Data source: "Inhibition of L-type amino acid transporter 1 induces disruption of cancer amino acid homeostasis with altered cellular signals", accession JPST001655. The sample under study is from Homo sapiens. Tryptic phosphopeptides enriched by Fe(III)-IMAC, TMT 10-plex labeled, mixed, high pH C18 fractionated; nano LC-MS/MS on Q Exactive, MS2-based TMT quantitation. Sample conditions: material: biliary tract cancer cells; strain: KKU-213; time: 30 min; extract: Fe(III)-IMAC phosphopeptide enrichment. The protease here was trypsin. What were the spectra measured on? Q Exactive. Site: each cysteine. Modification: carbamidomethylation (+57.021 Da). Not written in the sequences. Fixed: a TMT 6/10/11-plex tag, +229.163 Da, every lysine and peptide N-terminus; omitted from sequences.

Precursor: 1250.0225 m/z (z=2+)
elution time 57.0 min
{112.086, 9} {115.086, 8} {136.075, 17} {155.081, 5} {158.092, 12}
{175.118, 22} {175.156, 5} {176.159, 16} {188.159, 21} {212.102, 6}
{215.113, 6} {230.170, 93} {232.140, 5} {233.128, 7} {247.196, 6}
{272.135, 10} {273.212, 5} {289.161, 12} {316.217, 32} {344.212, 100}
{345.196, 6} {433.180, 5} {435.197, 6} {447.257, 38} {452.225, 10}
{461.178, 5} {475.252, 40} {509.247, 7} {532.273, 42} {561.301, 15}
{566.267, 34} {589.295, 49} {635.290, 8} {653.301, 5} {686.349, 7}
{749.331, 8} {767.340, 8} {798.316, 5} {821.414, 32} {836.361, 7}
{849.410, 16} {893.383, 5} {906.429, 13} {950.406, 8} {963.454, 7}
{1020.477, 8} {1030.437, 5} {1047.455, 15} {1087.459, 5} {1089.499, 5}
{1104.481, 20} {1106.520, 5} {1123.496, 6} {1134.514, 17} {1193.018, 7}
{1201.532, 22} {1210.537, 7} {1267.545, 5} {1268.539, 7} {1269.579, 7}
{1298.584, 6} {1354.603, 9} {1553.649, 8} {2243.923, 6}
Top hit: NMGGPYGGGNYGPGGS(+79.97)GGSGGYGGR
Conf.: 0.65
Close rivals: NMGGPYGGGNYGPGGSGGS(+79.97)GGYGGR - 0.35
Protein's organism: Homo sapiens | Observed mass: 2498.030 Da
Labelled peaks under the best match: 344.212: b1; 230.170: intact tag; 589.295: b4; 532.273: b3; 475.252: b2; 447.257: a2; 566.267: y6; 316.217: a1; 821.414: a6; 175.118: y1; 1104.481: y14-H3PO4; 1134.514: b10; 136.075: immonium Y; 849.410: b6; 1047.455: y13-H3PO4; 561.301: a4; 906.429: b7; 158.092: y1-NH3; 289.161: y3; 452.225: y4; 272.135: y3-NH3; 112.086: immonium R-NH3; 1354.603: b12; 1020.477: b9; 749.331: y9-H2O; 635.290: y7-H2O; 950.406: y12-H3PO4; 767.340: y9; 963.454: b8; 1268.539: y15-H3PO4 isotope; 509.247: y5; 836.361: y10-H3PO4; 686.349: b5; 435.197: y4-NH3; 212.102: int(GGP); 215.113: y2-NH3; 893.383: y11-H3PO4; 232.140: y2; 155.081: int(GP); 1267.545: y15-H3PO4; 653.301: y7; 1106.520: a10